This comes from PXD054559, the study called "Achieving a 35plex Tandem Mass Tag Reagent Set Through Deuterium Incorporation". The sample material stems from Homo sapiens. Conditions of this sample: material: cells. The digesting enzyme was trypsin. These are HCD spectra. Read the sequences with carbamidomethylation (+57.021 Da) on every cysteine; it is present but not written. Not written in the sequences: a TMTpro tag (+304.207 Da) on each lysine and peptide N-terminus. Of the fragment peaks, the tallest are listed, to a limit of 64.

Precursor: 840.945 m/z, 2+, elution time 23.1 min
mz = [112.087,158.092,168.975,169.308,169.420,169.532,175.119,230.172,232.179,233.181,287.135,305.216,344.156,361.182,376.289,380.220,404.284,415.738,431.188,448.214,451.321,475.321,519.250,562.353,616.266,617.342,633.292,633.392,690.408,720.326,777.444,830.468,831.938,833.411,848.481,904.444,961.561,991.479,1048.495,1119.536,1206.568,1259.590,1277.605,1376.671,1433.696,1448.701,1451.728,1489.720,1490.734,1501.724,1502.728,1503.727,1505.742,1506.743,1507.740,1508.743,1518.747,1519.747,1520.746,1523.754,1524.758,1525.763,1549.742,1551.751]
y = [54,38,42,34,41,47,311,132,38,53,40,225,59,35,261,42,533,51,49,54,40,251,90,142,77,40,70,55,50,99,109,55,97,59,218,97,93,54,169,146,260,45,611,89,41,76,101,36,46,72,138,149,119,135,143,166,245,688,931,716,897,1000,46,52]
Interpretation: VASAGSAISNASGER (99%)
PTMs: only the fixed ones | Chemical formula: C62[13C]7H118N20[15N]2O26 | Theoretical neutral mass: 1679.8763 Da | Matched intensity: 41% | Backbone bonds with an ion: 13 of 14 | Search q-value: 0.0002 | From protein: E3 ubiquitin-protein ligase MIB1 (MIB1, Q86YT6) | Residues: 400-414 | Protein's organism: Homo sapiens
Assignments:
y14 1277.61
b1 404.28
y1 175.12
a1 376.29
y13 1206.57
b2 475.32
cleaved tag 305.22
b7 848.48
y11 1048.50
y12 1119.54
b3 562.35
b6 777.44
y7 720.33
y9 904.44
prec-H2O++ 831.94
b8 961.56
y5 519.25
y6-NH3 616.27
y6 633.29
y8 833.41
y3-NH3 344.16
b4 633.39
b7-H2O 830.47
y10 991.48
immonium R-NH3 112.09
y4 448.21
b5 690.41
y4-NH3 431.19
y14-H2O 1259.59
y2-NH3 287.14
y1-NH3 158.09
y3 361.18